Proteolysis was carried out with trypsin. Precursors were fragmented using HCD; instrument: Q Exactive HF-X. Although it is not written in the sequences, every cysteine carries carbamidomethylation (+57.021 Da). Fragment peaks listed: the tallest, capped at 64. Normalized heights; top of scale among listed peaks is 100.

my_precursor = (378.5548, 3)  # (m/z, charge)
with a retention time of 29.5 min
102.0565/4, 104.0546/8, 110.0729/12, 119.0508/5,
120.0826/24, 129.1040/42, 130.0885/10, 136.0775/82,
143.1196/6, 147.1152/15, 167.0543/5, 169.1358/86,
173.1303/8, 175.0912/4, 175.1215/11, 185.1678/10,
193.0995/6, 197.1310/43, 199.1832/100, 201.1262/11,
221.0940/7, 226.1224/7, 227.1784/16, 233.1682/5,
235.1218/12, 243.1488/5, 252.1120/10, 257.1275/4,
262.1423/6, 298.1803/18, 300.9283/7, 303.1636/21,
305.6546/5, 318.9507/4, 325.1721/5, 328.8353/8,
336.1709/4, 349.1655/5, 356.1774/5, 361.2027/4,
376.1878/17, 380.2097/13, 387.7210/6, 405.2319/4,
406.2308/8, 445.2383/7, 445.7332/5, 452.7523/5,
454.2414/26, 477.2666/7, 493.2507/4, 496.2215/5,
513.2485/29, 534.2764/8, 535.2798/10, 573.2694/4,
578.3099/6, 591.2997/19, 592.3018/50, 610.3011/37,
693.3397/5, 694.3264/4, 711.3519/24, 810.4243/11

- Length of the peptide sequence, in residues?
  The peptide is 10 residues long.

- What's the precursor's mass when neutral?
  M = (m/z − 1.00728) × 3 = 1132.643 Da.

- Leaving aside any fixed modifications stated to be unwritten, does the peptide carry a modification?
  No, none to report.

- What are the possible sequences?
  IIPVTPHNKD [confident, 99%]

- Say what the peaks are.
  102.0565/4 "unknown", 104.0546/8 "unknown", 110.0729/12 "H immonium", 119.0508/5 "unknown",
120.0826/24 "unknown", 129.1040/42 "unknown", 130.0885/10 "unknown", 136.0775/82 "unknown",
143.1196/6 "unknown", 147.1152/15 "unknown", 167.0543/5 "unknown", 169.1358/86 "unknown",
173.1303/8 "unknown", 175.0912/4 "unknown", 175.1215/11 "unknown", 185.1678/10 "unknown",
193.0995/6 "unknown", 197.1310/43 "unknown", 199.1832/100 "a2", 201.1262/11 "unknown",
221.0940/7 "unknown", 226.1224/7 "unknown", 227.1784/16 "b2", 233.1682/5 "unknown",
235.1218/12 "unknown", 243.1488/5 "unknown", 252.1120/10 "unknown", 257.1275/4 "y4^2",
262.1423/6 "y2", 298.1803/18 "internal PVT", 300.9283/7 "unknown", 303.1636/21 "y8^3",
305.6546/5 "y5^2", 318.9507/4 "unknown", 325.1721/5 "unknown", 328.8353/8 "unknown",
336.1709/4 "internal TPH", 349.1655/5 "internal PHN", 356.1774/5 "y6^2", 361.2027/4 "unknown",
376.1878/17 "y3", 380.2097/13 "internal HNK", 387.7210/6 "unknown", 405.2319/4 "unknown",
406.2308/8 "unknown", 445.2383/7 "y8-H2O^2", 445.7332/5 "unknown", 452.7523/5 "unknown",
454.2414/26 "y8^2", 477.2666/7 "internal PHNK", 493.2507/4 "unknown", 496.2215/5 "y4-NH3",
513.2485/29 "y4", 534.2764/8 "unknown", 535.2798/10 "unknown", 573.2694/4 "unknown",
578.3099/6 "unknown", 591.2997/19 "unknown", 592.3018/50 "unknown", 610.3011/37 "y5",
693.3397/5 "y6-H2O", 694.3264/4 "y6-NH3", 711.3519/24 "y6", 810.4243/11 "y7"